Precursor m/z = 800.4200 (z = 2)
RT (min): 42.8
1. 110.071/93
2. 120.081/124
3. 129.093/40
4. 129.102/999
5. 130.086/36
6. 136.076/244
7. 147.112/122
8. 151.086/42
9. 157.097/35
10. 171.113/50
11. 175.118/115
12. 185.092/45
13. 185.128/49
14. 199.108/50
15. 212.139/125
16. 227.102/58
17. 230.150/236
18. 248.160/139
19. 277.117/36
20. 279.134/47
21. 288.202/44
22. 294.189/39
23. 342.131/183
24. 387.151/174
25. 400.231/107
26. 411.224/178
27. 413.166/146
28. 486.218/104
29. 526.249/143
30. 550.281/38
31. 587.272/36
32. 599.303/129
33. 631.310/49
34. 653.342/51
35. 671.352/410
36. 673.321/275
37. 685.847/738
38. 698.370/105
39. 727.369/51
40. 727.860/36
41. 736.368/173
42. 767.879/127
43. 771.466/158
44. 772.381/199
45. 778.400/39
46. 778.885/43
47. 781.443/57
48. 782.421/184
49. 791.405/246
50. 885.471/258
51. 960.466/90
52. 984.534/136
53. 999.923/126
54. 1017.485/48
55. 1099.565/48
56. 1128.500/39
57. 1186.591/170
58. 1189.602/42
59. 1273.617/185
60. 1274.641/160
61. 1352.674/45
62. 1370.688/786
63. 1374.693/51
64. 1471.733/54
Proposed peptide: KTPSSDVLVFDYTK - very high
Modified residues: none; Chemical formula: C73H114N16O24; Intensity explained: 70%; Cleavages seen: 13 of 13; Neutral mass: 1598.825 Da; Order taken from the database: none
Identified fragments:
1. 110.071/93 <unknown>
2. 120.081/124 <Imm-F>
3. 129.093/40 <unknown>
4. 129.102/999 <y1-H2O>
5. 130.086/36 <y1-NH3>
6. 136.076/244 <Imm-Y>
7. 147.112/122 <y1>
8. 151.086/42 <unknown>
9. 157.097/35 <int PS-CO>
10. 171.113/50 <int TP-CO>
11. 175.118/115 <unknown>
12. 185.092/45 <int PS>
13. 185.128/49 <unknown>
14. 199.108/50 <int TP>
15. 212.139/125 <b2-H2O>
16. 227.102/58 <unknown>
17. 230.150/236 <b2>
18. 248.160/139 <y2>
19. 277.117/36 <unknown>
20. 279.134/47 <unknown>
21. 288.202/44 <unknown>
22. 294.189/39 <unknown>
23. 342.131/183 <unknown>
24. 387.151/174 <int PSSD>
25. 400.231/107 <unknown>
26. 411.224/178 <y3>
27. 413.166/146 <unknown>
28. 486.218/104 <int PSSDV>
29. 526.249/143 <y4>
30. 550.281/38 <y9^2>
31. 587.272/36 <unknown>
32. 599.303/129 <int PSSDVL>
33. 631.310/49 <unknown>
34. 653.342/51 <unknown>
35. 671.352/410 <unknown>
36. 673.321/275 <y5>
37. 685.847/738 <y12^2>
38. 698.370/105 <unknown>
39. 727.369/51 <b13^2>
40. 727.860/36 <y13-NH3^2>
41. 736.368/173 <y13^2>
42. 767.879/127 <unknown>
43. 771.466/158 <unknown>
44. 772.381/199 <y6>
45. 778.400/39 <unknown>
46. 778.885/43 <unknown>
47. 781.443/57 <unknown>
48. 782.421/184 <unknown>
49. 791.405/246 <precursor-H2O^2>
50. 885.471/258 <y7>
51. 960.466/90 <unknown>
52. 984.534/136 <y8>
53. 999.923/126 <unknown>
54. 1017.485/48 <unknown>
55. 1099.565/48 <y9>
56. 1128.500/39 <unknown>
57. 1186.591/170 <y10>
58. 1189.602/42 <b11>
59. 1273.617/185 <y11>
60. 1274.641/160 <unknown>
61. 1352.674/45 <b12>
62. 1370.688/786 <y12>
63. 1374.693/51 <unknown>
64. 1471.733/54 <y13>

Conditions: organism=Homo sapiens. MS/MS fragmentation: HCD.